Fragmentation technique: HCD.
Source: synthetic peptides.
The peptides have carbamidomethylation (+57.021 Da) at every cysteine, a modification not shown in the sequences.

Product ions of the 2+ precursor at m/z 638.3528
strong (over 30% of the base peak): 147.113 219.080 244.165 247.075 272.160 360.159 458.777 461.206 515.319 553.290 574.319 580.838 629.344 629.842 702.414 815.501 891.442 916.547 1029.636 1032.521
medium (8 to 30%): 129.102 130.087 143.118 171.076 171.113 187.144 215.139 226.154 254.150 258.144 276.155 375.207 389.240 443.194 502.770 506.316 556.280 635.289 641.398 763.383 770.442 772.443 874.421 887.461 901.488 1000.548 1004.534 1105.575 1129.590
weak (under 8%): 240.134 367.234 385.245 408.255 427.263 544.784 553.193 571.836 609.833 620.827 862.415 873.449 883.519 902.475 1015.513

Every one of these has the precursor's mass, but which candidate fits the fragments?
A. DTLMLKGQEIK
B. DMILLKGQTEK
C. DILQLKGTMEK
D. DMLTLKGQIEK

Option D. Matching the b and y ions to the spectrum gives 10 for A, 11 for B, 5 for C and 18 for D.

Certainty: 0.99
Fragment matches:
  129.102 y1-H2O
  130.087 y1-NH3
  147.113 y1
  187.144 internal LT-CO
  215.139 internal LT
  219.080 a2
  247.075 b2
  258.144 y2-H2O
  276.155 y2
  360.159 b3
  389.240 y3
  408.255 y7^2
  443.194 b4-H2O
  458.777 y8^2
  461.206 b4
  506.316 y9-H2O^2
  515.319 y9^2
  556.280 b5-H2O
  571.836 y10-H2O^2
  574.319 y5
  580.838 y10^2
  629.344 precursor-H2O^2
  629.842 precursor-NH3^2
  702.414 y6
  815.501 y7
  887.461 b8
  916.547 y8
  1000.548 b9
  1029.636 y9
  1129.590 b10